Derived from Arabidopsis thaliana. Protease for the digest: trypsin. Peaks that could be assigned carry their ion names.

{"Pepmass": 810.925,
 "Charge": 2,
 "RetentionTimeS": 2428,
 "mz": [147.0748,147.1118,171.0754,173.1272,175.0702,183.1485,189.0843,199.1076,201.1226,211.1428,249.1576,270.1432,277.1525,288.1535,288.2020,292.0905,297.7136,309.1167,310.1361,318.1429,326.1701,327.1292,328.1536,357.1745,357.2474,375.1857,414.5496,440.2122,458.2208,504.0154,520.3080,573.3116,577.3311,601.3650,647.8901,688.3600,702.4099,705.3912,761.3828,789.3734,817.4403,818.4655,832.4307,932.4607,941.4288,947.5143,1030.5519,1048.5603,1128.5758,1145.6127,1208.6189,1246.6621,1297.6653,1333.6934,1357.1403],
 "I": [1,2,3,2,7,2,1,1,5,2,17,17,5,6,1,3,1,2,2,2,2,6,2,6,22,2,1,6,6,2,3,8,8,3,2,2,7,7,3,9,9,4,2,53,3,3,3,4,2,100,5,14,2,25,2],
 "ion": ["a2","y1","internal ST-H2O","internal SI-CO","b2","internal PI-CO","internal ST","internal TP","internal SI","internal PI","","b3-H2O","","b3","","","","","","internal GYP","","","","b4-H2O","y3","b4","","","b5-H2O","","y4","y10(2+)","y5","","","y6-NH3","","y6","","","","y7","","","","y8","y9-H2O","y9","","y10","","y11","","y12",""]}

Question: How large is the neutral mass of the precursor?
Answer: The calculation (m/z − 1.00728) × 2 returns 1619.835 Da.

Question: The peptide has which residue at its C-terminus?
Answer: The residue is lysine (K).

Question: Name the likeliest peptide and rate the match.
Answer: SSISTPTEIQGYPIK
Reliability: confident

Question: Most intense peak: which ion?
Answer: m/z 1145.6127 = y10; the last 10 residues (PTEIQGYPIK), charge 1+.

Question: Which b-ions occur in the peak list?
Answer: b2, b3 and b4.